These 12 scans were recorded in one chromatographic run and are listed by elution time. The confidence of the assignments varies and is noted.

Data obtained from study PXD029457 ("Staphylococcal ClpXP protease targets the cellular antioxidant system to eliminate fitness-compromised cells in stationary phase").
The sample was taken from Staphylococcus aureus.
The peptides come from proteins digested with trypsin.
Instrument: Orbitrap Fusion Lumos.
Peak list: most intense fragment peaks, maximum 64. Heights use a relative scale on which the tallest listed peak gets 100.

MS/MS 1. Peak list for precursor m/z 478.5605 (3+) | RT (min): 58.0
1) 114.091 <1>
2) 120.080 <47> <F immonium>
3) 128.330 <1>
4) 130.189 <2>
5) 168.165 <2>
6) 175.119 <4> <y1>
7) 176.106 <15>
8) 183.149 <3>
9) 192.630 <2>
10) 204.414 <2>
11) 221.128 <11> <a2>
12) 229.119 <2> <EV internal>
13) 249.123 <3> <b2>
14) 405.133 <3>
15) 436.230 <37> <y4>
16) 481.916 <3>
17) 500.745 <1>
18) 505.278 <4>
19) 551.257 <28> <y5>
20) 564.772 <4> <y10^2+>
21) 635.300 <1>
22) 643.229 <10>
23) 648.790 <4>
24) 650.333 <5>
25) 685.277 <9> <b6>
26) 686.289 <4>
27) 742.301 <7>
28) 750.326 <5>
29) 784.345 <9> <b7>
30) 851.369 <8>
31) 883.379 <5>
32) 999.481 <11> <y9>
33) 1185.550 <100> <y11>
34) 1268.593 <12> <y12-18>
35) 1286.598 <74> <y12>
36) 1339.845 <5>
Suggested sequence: FTGEVEVVDGGFR with a sodium ion in place of a proton (+21.982 Da); the site is not settled
Match confidence: 0.90
Observed mass: 1432.660 Da

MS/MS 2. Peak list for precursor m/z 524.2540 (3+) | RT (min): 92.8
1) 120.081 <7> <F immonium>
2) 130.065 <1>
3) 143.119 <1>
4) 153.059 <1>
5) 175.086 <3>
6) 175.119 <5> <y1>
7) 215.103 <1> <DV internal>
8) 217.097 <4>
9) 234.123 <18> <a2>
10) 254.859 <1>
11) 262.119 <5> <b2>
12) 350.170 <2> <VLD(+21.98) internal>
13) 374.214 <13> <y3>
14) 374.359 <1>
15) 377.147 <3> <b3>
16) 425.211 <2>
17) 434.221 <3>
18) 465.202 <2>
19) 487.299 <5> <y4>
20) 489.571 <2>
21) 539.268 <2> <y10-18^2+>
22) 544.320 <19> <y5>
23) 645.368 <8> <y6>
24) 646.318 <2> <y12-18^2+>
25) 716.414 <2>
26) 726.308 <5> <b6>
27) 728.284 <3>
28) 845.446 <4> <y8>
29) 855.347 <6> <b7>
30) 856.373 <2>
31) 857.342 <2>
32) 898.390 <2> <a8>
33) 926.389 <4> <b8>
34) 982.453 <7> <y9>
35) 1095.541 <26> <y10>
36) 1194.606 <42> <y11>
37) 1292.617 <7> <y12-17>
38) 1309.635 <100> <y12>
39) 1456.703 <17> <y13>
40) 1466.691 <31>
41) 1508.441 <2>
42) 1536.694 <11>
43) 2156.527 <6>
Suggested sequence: NFDVLDEATGLAQR with a sodium ion in place of a proton (+21.982 Da) (unlocalised)
Match confidence: 0.90
Observed mass: 1569.740 Da

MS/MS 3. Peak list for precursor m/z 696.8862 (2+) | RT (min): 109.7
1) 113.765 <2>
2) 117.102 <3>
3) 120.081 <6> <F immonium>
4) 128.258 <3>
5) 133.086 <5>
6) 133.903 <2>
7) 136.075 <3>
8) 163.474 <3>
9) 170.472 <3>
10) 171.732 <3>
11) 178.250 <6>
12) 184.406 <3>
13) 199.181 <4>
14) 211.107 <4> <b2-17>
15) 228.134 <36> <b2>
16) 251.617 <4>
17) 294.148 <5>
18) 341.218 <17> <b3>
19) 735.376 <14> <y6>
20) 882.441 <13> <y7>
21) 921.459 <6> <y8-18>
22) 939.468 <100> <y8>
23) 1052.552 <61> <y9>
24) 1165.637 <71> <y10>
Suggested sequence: VQLIGFGNFE(+14.02)VR
Match confidence: 0.30
Alternative assignments: VQLIGFGNFEVR(+14.02) - 0.10; another sequence or form - 0.60
Same sequence; the site is what is uncertain.
Observed mass: 1391.758 Da

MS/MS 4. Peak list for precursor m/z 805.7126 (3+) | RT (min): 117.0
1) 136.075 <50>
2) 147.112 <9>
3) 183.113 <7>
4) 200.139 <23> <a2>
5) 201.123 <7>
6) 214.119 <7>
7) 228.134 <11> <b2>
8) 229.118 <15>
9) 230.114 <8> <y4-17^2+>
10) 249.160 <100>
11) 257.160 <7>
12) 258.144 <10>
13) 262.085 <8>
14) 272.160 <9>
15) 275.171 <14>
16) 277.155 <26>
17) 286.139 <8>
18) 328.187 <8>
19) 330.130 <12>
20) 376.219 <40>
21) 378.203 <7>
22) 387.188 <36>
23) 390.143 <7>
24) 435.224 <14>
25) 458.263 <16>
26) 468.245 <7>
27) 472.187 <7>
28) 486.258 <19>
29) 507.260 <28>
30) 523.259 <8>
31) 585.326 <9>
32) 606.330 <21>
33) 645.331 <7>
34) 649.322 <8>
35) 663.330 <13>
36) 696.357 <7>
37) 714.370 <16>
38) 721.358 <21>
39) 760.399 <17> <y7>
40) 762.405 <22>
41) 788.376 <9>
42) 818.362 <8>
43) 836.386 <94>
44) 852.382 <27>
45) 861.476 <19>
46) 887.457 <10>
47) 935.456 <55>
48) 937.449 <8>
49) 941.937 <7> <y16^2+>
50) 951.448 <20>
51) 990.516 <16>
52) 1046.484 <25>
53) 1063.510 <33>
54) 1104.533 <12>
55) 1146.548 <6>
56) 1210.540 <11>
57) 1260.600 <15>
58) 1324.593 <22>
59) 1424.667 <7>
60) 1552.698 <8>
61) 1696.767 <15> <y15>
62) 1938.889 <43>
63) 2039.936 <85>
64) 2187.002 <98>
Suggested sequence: NLFTGWEDVNLSEQGINEATR with a sodium ion in place of a proton (+21.982 Da) (unlocalised)
Match confidence: 0.40
Alternative assignments: another sequence or form - 0.60
Observed mass: 2414.116 Da

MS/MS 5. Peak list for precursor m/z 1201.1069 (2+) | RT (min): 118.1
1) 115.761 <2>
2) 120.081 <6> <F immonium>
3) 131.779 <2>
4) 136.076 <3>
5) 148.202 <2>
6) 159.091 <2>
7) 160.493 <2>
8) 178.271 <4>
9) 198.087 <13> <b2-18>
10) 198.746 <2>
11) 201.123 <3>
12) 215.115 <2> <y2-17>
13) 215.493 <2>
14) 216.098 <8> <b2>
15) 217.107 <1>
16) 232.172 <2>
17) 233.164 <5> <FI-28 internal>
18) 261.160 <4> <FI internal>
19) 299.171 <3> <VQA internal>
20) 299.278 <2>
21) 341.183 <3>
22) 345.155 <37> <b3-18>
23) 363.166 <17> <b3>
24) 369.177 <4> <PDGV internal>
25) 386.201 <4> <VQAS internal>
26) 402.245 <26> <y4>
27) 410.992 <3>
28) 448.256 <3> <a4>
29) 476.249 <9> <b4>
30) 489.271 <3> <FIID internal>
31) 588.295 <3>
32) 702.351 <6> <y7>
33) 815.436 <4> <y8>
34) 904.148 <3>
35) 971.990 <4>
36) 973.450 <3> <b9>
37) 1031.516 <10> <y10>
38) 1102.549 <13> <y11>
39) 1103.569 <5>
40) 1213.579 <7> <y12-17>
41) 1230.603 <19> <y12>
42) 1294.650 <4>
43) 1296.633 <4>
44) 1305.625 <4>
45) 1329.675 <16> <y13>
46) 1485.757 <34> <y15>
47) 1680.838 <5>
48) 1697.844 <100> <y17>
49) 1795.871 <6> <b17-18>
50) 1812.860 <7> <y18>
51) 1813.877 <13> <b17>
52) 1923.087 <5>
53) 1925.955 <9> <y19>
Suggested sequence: (+57.02)-GTFIIDPDGVVQASEINADGIGR
Match confidence: 0.70
Alternative assignments: another sequence or form - 0.30
Observed mass: 2400.199 Da

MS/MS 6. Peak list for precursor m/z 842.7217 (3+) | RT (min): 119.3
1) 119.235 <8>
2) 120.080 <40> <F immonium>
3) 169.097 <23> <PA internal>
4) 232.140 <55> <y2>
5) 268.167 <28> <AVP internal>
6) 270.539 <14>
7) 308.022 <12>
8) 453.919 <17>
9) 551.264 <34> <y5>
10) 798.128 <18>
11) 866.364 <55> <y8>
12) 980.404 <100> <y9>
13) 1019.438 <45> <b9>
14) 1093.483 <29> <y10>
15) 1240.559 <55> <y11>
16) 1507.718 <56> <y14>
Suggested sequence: EESENIM(+15.99)AVPAVFLNGEEFGN(+0.98)GR
Match confidence: 0.90
Molecular formula: C108H164N28O40S
Calculated monoisotopic mass: 2525.1380 Da
Backbone bonds with an ion: 7 of 22
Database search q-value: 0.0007
Observed mass: 2525.143 Da
Stretches of unproven order: E1-V9, P10-V12, G16-E18, F19-N21, G22-R23

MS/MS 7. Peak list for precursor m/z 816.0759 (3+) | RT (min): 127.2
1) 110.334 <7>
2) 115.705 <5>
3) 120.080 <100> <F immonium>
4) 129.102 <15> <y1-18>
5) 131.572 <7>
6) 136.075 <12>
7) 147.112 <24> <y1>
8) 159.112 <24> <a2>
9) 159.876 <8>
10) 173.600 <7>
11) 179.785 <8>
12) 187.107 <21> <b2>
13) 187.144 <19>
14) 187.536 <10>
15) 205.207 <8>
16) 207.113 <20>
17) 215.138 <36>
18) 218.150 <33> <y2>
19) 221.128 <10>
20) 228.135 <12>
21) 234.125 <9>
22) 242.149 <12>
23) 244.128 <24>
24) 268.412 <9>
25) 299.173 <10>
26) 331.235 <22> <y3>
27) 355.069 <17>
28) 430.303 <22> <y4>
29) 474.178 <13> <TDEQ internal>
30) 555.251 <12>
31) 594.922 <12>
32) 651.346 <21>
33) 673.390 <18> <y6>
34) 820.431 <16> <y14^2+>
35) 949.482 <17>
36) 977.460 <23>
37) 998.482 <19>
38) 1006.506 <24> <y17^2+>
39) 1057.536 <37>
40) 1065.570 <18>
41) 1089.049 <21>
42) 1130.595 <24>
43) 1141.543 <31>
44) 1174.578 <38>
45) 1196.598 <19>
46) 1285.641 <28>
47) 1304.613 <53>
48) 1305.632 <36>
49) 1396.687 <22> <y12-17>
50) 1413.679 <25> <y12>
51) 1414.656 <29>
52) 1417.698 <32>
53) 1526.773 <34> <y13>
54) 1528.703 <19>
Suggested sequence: VSFTDEQLIENFNTLQDVLAK and a sodium ion in place of a proton (+21.982 Da), position not fixed by the fragments
Match confidence: 0.90
Observed mass: 2445.206 Da

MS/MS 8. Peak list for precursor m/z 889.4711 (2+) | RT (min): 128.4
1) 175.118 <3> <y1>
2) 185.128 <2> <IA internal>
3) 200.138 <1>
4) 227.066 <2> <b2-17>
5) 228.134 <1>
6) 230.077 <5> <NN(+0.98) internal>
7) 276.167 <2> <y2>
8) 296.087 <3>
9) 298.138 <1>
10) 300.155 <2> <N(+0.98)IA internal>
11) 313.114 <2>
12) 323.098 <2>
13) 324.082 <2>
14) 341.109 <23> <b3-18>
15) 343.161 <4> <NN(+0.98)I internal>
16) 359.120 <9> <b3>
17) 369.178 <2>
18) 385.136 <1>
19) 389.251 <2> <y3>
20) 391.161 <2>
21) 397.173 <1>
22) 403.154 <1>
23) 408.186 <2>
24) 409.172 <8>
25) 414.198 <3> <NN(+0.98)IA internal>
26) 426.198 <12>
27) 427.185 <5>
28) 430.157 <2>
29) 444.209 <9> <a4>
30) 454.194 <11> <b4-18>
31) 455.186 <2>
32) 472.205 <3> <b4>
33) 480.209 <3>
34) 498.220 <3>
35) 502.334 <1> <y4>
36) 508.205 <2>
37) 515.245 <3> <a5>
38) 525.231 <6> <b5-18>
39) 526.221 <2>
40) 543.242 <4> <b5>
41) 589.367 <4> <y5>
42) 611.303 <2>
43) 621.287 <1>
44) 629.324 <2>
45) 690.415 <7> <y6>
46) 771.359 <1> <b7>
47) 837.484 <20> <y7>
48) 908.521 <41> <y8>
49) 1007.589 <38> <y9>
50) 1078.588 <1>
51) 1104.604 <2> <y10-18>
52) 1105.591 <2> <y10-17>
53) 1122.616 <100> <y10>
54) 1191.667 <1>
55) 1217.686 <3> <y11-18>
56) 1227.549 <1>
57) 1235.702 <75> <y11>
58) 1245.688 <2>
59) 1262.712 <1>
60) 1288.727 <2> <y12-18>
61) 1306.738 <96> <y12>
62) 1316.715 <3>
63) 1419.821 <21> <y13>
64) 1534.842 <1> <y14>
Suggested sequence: ENN(+0.98)IAIDVAFTSLLTR
Match confidence: 0.55
Alternative assignments: EN(+0.98)NIAIDVAFTSLLTR - 0.40
Same sequence; the site is what is uncertain.
Observed mass: 1776.928 Da

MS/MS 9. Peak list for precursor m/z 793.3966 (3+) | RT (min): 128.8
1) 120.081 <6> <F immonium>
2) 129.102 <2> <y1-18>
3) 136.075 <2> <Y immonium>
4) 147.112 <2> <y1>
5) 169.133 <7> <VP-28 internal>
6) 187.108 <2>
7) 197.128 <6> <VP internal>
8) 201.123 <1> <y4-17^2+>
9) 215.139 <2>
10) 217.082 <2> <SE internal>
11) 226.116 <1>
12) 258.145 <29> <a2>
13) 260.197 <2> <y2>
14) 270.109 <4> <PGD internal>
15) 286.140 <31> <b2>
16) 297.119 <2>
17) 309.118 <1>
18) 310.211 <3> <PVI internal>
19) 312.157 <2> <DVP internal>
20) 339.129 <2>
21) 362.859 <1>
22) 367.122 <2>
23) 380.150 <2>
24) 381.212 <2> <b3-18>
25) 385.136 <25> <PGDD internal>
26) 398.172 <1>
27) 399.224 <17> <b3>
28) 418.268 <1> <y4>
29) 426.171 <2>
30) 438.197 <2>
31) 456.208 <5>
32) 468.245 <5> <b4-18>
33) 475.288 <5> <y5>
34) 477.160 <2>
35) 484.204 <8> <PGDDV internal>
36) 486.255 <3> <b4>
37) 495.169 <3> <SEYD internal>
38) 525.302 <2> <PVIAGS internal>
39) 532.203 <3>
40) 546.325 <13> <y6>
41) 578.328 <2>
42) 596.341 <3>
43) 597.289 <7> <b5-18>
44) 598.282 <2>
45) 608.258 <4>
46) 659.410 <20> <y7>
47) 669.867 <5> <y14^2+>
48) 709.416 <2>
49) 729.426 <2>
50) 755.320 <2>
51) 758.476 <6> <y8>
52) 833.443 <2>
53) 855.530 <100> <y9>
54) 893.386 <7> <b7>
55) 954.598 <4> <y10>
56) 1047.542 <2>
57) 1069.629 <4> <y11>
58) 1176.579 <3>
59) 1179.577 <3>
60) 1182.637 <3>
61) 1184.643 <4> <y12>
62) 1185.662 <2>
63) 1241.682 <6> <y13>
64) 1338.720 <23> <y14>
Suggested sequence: (+57.02)-DLLSEYDFPGDDVPVIAGSALK
Match confidence: 0.65
Alternative assignments: D(+57.02)LLSEYDFPGDDVPVIAGSALK - 0.05; another sequence or form - 0.30
Same sequence; the site is what is uncertain.
Observed mass: 2377.168 Da

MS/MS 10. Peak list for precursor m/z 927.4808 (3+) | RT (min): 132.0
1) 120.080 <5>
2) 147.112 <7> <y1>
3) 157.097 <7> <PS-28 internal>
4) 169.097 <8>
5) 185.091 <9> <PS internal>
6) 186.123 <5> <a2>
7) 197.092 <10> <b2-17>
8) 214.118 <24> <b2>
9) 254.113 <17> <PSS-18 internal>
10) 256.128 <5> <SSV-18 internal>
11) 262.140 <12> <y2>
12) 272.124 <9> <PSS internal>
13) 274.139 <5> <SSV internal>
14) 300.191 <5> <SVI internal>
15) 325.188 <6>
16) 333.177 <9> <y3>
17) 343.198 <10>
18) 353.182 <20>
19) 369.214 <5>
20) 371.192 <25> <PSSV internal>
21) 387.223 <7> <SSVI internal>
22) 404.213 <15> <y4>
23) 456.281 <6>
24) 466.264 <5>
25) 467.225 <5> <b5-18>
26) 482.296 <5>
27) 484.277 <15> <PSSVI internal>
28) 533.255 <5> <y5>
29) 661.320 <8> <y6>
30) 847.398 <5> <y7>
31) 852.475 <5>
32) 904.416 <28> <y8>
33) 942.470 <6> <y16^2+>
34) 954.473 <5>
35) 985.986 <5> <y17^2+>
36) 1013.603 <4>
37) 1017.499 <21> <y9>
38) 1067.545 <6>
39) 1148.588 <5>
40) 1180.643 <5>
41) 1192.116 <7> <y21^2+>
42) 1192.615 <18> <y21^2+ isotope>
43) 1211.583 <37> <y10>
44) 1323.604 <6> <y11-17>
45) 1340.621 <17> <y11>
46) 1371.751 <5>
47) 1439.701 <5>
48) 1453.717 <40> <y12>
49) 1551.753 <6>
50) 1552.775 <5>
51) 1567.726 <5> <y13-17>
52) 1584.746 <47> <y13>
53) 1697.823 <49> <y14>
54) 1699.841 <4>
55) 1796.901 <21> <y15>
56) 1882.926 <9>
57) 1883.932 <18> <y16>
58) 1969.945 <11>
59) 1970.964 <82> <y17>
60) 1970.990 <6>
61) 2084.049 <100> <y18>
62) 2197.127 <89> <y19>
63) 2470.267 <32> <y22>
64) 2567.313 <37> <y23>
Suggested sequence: VNPSSVILSSVLMLEH(+57.02)LGWQEAADK
Match confidence: 0.90
Molecular formula: C123H198N32O39S
Calculated monoisotopic mass: 2779.4215 Da
Backbone bonds with an ion: 22 of 24
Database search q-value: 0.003
Observed mass: 2779.421 Da
Stretches of unproven order: V1-N2, S5-V6

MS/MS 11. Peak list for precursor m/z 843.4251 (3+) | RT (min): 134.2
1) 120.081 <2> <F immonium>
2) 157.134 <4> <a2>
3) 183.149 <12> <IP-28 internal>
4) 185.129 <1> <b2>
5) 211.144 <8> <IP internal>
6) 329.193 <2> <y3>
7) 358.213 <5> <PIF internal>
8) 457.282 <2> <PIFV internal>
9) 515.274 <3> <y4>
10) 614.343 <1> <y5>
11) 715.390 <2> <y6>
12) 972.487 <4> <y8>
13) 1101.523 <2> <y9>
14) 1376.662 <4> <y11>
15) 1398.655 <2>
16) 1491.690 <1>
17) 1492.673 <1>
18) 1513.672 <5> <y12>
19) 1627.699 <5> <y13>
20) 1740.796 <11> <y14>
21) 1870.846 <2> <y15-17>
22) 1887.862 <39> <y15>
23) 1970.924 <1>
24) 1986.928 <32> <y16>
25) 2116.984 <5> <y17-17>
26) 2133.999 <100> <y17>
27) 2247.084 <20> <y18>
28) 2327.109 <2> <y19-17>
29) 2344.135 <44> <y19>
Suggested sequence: AIPIFVFLNDQFEQETVWGPR with a sodium ion in place of a proton (+21.982 Da); the site is not settled
Match confidence: 0.90
Observed mass: 2527.253 Da

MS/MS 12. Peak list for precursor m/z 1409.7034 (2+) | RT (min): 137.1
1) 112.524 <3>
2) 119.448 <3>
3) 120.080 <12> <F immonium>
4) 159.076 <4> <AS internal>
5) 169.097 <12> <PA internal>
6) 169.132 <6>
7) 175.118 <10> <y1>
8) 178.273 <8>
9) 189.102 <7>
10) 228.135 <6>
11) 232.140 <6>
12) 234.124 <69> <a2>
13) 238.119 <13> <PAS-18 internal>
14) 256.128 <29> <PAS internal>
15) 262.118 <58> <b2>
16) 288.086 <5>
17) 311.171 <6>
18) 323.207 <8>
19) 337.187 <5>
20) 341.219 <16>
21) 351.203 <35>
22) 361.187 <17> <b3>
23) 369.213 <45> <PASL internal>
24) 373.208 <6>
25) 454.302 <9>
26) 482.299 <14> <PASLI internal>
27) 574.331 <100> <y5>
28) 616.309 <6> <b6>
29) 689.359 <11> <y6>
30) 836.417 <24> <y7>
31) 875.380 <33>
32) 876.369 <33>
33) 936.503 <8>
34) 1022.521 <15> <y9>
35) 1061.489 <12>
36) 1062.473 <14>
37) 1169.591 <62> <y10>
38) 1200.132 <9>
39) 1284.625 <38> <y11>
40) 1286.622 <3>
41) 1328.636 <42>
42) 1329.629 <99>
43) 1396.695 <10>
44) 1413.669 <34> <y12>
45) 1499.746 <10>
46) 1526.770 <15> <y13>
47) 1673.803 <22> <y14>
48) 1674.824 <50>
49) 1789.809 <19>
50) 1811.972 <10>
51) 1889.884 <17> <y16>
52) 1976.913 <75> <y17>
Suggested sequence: (+57.02)-GFVPASLISTDFIEDFSVFDGQTIR
Match confidence: 0.30
Alternative assignments: another sequence or form - 0.70
Observed mass: 2817.392 Da